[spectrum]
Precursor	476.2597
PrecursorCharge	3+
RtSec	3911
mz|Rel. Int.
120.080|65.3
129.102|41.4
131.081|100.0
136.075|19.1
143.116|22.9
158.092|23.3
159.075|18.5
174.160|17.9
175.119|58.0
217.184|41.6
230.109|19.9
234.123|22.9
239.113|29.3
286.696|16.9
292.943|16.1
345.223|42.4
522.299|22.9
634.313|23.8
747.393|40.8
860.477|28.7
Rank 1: SAGITHIISSDLGR (strong)
Modifications: none
Precursor mass error: -0.2 ppm
Protein match: Probable phosphoglycerate mutase GpmB (gpmB, B4EY52)
Protein's organism: Proteus mirabilis
Precursor neutral mass: 1425.757 Da
Residues the ladder does not order: S1-A2, G3-H6, S9-D11, L12-G13
Identified fragments: a2 (131.081), y1 (175.119), y3 (345.223), y7 (747.393), internal-TH (239.113), y8 (860.477), y6 (634.313), y1-17 (158.092), b2 (159.075)

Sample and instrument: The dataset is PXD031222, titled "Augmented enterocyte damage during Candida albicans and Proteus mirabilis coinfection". The study's record names Candida albicans and Proteus mirabilis HI4320. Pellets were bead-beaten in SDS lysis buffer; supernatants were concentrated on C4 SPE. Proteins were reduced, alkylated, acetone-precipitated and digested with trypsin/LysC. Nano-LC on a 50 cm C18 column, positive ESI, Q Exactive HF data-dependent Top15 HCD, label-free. Experimental condition: strain: HI4320; medium: KBM cell culture medium; treatment: none (unconditioned medium); time: 5 h. Digestion enzyme: trypsin. The instrument used was Q Exactive HF.